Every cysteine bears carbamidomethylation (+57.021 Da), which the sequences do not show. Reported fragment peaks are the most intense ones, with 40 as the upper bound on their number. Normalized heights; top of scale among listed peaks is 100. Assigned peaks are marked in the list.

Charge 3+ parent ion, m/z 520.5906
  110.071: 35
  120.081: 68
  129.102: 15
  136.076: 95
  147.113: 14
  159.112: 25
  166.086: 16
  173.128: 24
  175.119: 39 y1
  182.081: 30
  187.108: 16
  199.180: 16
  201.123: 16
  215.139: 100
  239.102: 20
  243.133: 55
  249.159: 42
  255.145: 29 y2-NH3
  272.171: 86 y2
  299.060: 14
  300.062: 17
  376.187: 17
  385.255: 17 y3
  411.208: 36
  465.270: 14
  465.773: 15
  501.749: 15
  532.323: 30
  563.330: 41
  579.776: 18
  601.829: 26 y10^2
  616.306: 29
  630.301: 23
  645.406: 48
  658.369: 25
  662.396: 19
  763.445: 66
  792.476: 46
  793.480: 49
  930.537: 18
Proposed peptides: {"QNDASLSLCWLPR": 0.60, "another sequence or form": 0.40}
Measured neutral mass: 1558.750 Da

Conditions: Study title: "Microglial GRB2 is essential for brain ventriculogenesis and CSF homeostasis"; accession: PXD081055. Sample from Mus musculus. Experimental condition: material: whole brain; genotype: wild type (Grb2 fl/fl control). For digestion, trypsin was used. Mass spectrometer Q Exactive Plus, fragmentation HCD.